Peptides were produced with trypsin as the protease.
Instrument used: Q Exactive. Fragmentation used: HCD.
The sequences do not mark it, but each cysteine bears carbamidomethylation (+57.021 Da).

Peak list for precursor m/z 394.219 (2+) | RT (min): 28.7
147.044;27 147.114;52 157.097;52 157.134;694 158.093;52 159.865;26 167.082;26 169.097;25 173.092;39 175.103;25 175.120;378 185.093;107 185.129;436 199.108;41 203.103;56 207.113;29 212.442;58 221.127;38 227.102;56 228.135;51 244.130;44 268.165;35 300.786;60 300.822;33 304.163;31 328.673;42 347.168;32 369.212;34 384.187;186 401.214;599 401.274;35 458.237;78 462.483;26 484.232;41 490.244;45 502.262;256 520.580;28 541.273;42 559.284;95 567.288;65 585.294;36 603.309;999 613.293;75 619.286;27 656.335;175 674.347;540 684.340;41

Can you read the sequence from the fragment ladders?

For the precursor at m/z 394.219 in charge state 2+, the neutral mass is 786.423 Da.

y series, C-terminal residue first, counted from water plus a proton (19.018):
y1 175.120: +156.102 = R
y2 304.163: +129.043 = E
y3 401.214: +97.051 = P
y4 502.262: +101.048 = T
y5 603.309: +101.047 = T
y6 674.347: +71.038 = A
Gap between the last y ion and the whole peptide (MH+): 113.08 = L/I

Matched to LATTPER, 786.424 Da calc. The steps do not tell L from I, so the letters chosen there are not shown by the ladders.

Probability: 99%
Peak assignments:
157.134,a2
158.093,y1-NH3
173.092,int(AT)
175.120,y1
185.093,int(TT-H2O)
185.129,b2
199.108,int(TP)
203.103,int(TT)
227.102,int(PE)
268.165,b3-H2O
304.163,y2
328.673,y6-H2O++
369.212,b4-H2O
384.187,y3-NH3
401.214,y3
502.262,y4
585.294,y5-H2O
603.309,y5
656.335,y6-H2O
674.347,y6